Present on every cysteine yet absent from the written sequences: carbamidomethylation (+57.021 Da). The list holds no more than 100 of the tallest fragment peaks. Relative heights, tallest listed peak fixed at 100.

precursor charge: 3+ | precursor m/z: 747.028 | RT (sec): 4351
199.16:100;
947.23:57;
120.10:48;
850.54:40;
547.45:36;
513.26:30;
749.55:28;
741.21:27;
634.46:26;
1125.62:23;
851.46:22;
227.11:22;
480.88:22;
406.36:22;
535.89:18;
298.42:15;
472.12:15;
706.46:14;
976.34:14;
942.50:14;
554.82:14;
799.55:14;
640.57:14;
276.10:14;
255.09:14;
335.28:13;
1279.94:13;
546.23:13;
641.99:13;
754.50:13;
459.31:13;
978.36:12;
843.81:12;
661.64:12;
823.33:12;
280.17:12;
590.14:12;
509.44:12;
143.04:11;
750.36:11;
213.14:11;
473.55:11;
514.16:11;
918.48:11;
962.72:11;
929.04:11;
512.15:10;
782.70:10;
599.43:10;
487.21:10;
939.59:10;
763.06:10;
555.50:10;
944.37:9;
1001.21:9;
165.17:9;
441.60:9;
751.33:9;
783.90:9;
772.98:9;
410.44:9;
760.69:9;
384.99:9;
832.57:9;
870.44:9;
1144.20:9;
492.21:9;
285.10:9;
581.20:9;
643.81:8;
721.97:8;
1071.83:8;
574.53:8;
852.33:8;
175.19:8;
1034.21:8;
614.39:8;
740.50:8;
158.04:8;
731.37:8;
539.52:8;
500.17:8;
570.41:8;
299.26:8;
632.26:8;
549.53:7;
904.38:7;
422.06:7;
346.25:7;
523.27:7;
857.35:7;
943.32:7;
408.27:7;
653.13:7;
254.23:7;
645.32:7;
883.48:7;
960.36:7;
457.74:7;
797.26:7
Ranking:
1) LIAGDSGASAVTAFQTDDLACR (99%)
PTMs: only the fixed ones; Formula: C93H151N27O35S; Backbone bonds with an ion: 10 of 21; Precursor neutral mass: 2238.062 Da
Fragment matches: 199.16 -> a2, 120.10 -> immonium F, 850.54 -> y7, 513.26 -> b12-H2O²⁺, 749.55 -> y6, 741.21 -> precursor-H2O³⁺, 634.46 -> y5, 1125.62 -> y9, 851.46 -> y7 13C, 406.36 -> y3, 298.42 -> b3, 472.12 -> b11²⁺, 335.28 -> y2, 754.50 -> b9-H2O, 750.36 -> y6 13C, 175.19 -> y1, 614.39 -> b7, 731.37 -> y6-H2O, 539.52 -> b6-H2O

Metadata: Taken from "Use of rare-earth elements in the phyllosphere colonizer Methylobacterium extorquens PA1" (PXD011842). Species sampled: Methylorubrum extorquens PA1. Conditions of this sample: strain: PA1; material: bacterial cells. Proteins were digested with trypsin. Note that the data were acquired on Orbitrap Fusion with HCD fragmentation. The fragment scans are low resolution (about ±0.5 m/z).